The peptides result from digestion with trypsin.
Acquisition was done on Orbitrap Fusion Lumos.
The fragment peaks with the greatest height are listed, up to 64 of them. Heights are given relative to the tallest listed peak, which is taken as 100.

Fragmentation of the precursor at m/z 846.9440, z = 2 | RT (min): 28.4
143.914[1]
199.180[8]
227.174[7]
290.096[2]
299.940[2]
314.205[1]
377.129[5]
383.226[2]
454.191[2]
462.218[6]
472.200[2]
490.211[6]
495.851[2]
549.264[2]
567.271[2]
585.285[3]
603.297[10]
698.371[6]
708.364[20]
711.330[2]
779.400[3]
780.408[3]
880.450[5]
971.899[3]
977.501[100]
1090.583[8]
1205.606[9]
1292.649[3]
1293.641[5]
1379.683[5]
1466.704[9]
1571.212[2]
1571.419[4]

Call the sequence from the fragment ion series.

The precursor appears at m/z 846.9440 with charge 2+; its neutral mass is 1691.873 Da.

Reading from the C-terminal end, the y series starts at water plus a proton (19.018):
y ion 708.364: +689.346 = residues not identified by this step
y ion 779.400: +71.036 = A
y ion 880.450: +101.050 = T
y ion 977.501: +97.051 = P
y ion 1090.583: +113.082 = L/I
y ion 1205.606: +115.023 = D
y ion 1292.649: +87.043 = S
y ion 1379.683: +87.034 = S
y ion 1466.704: +87.021 = S
From the end of the y ladder to the whole peptide (MH+): 226.18 = tentatively L/I + L/I

In the b series, reading runs from the N-terminus and begins at a proton (1.007):
b2 227.174: +226.167 = tentatively L/I + L/I
b3 314.205: +87.031 = S
b ion 603.297: +289.092 = a gap (could be C + W, in either order)

What the steps support is [226.167]SSSDLPTA[689.346]; they leave the rest open. Read L as L or I.

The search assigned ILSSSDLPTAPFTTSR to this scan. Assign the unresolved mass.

Gap 226.167 -> IL (226.168)
Gap 689.346 -> PFTTSR (689.350)
Its calculated mass is 1691.873 Da, and the precursor gives 1691.873.

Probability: 99%
Assigned peaks: [(199.18, "a2"), (227.17, "b2"), (290.10, "internal SSD"), (314.21, "b3"), (377.13, "internal SSSD"), (383.23, "b4-H2O"), (585.29, "b6-H2O"), (603.30, "b6"), (698.37, "b7-H2O"), (708.36, "y6"), (779.40, "y7"), (880.45, "y8"), (977.50, "y9"), (1090.58, "y10"), (1205.61, "y11"), (1292.65, "y12"), (1379.68, "y13"), (1466.70, "y14")]